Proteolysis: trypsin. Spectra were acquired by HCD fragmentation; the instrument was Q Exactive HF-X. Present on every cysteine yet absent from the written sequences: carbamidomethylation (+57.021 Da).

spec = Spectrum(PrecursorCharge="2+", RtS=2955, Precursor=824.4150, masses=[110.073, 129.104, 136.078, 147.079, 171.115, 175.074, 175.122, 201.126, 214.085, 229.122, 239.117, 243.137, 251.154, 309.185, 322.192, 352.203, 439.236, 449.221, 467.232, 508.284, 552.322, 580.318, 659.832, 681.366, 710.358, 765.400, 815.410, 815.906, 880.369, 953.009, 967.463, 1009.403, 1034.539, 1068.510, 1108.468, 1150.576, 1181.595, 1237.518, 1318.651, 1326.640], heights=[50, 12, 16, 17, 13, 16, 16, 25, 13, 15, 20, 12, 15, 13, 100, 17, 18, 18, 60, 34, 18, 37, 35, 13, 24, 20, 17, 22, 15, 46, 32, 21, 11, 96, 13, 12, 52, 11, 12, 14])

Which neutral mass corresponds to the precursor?
The value is 1646.815 Da, the product of (m/z − 1.00728) and 2.

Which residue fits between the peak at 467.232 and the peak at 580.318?
Observed 113.086, residue mass 113.084, matched to leucine or isoleucine (L/I).

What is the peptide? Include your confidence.
* DITHLTSDQLSDFR (prob. 99%)

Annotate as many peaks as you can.
y2 (322.192); y9 (1068.510); b4 (467.232); y10 (1181.595); imm. H (110.073); b5 (580.318); y11++ (659.832); y8 (967.463); a2 (201.126); y12++ (710.358); p-NH3++ (815.906); y6 (765.400); internal TH (239.117); a5 (552.322); a4 (439.236); b4-H2O (449.221); internal ITH (352.203); p-H2O++ (815.410); y1 (175.122); internal HL (251.154); b2 (229.122); b12 (1326.640); b6 (681.366); y11 (1318.651)

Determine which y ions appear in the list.
y1, y2, y6, y8, y9, y10, y11 and y12.

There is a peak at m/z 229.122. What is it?
At m/z 229.122: b2, corresponding to the first 2 residues (DI), charge 1+.

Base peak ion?
The identity of the m/z 322.192 peak is y2: the last 2 residues (FR), charge 1+.